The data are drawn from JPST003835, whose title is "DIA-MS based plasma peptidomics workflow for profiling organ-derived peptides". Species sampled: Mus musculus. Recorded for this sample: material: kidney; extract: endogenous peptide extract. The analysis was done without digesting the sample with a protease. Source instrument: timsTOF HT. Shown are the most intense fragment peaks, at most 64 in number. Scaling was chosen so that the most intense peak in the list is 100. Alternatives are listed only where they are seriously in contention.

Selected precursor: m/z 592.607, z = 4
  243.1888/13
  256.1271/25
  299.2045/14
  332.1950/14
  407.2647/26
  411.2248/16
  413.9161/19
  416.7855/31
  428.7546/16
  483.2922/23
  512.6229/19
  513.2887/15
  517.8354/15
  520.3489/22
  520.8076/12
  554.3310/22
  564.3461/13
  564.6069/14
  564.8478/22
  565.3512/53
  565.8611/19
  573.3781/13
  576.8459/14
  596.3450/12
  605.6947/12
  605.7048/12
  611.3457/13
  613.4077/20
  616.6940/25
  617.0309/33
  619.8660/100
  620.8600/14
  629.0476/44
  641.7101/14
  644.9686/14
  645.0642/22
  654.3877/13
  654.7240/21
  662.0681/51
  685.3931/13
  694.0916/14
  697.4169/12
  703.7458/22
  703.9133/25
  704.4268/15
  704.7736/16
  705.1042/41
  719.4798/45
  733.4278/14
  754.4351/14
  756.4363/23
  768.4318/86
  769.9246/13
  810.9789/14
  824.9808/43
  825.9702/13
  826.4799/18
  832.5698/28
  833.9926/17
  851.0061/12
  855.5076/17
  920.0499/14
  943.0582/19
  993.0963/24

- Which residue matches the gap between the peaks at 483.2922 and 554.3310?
  The peaks are 71.0388 apart, matching alanine (A) with residue mass 71.0371.

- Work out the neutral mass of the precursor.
  Evaluating 4 × (m/z − 1.00728) gives 2366.399 Da.

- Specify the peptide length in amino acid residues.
  22 residues long.

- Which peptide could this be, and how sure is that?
  (+42.01)-AAAKVALTKRADPAELKAIFLK
How sure: near certain, 99%

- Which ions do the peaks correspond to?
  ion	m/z
b3	256.1271
int AIF	332.1950
y3	407.2647
int PAEL	411.2248
y7 2+	416.7855
b5	483.2922
b15 3+	512.6229
y4	520.3489
b6	554.3310
y21 4+	564.3461
y10 2+	565.3512
b12-NH3 2+	611.3457
b18 3+	616.6940
b18 3+ isotope	617.0309
b12 2+	619.8660
y17 3+	629.0476
b19 3+	654.3877
b19 3+ isotope	654.7240
y18 3+	662.0681
b14 2+	703.9133
y19 3+	704.7736
y19 3+ isotope	705.1042
y6	719.4798
b15 2+	768.4318
b16 2+	824.9808
y7	832.5698
y15 2+	851.0061
y17 2+	943.0582